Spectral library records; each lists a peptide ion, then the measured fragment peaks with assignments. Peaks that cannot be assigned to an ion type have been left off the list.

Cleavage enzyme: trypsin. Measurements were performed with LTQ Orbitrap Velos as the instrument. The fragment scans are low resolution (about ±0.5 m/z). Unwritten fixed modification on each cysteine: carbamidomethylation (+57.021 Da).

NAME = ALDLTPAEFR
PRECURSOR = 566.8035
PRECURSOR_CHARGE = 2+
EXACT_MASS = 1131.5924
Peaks
m/z 300.2, RelativeIntensity 12.9, ion b3
m/z 413.3, RelativeIntensity 13.9, ion b4
m/z 496.3, RelativeIntensity 16.8, ion b5-18
m/z 514.4, RelativeIntensity 55.5, ion b5
m/z 515.4, RelativeIntensity 12.5, ion b5+i
m/z 522.4, RelativeIntensity 22.2, ion y4
m/z 558.0, RelativeIntensity 62.0, ion prec-18^2
m/z 619.3, RelativeIntensity 100.0, ion y5
m/z 620.4, RelativeIntensity 28.6, ion y5+i
m/z 654.4, RelativeIntensity 16.2, ion a7
m/z 720.3, RelativeIntensity 50.1, ion y6
m/z 721.4, RelativeIntensity 15.1, ion y6+i
m/z 833.5, RelativeIntensity 10.1, ion y7
m/z 948.5, RelativeIntensity 21.9, ion y8
m/z 949.4, RelativeIntensity 9.4, ion y8+i
Confidence in the match: 0.90

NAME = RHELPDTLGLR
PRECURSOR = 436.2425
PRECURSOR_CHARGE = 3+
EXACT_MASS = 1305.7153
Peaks
m/z 268.8, RelativeIntensity 34.5, ion b4^2
m/z 288.1, RelativeIntensity 29.2, ion y2
m/z 345.2, RelativeIntensity 35.4, ion y3
m/z 386.3, RelativeIntensity 100.0, ion y7^2
m/z 416.2, RelativeIntensity 12.3, ion b7-18^2
m/z 423.1, RelativeIntensity 24.6, ion b3
m/z 425.5, RelativeIntensity 54.3, ion b7^2
m/z 458.4, RelativeIntensity 13.3, ion y4
m/z 472.8, RelativeIntensity 17.2, ion b8-18^2
m/z 481.8, RelativeIntensity 14.3, ion b8^2
m/z 536.3, RelativeIntensity 85.9, ion b4
m/z 537.3, RelativeIntensity 22.0, ion b4+i
m/z 559.3, RelativeIntensity 24.0, ion y5
m/z 771.4, RelativeIntensity 19.3, ion y7
Confidence in the match: 0.99

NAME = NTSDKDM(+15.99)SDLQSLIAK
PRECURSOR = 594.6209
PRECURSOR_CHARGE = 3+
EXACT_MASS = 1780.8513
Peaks
m/z 390.1, RelativeIntensity 16.0, ion a4
m/z 531.4, RelativeIntensity 26.6, ion y5
m/z 561.5, RelativeIntensity 20.3, ion y10^2
m/z 562.5, RelativeIntensity 23.4, ion b10^2
m/z 659.4, RelativeIntensity 43.6, ion y6
m/z 660.5, RelativeIntensity 17.5, ion y6+i
m/z 740.5, RelativeIntensity 20.5, ion y13^2
m/z 774.1, RelativeIntensity 23.5, ion b14-18^2
m/z 782.7, RelativeIntensity 35.3, ion b14^2
m/z 783.8, RelativeIntensity 100.0, ion y14^2
Confidence in the match: 0.99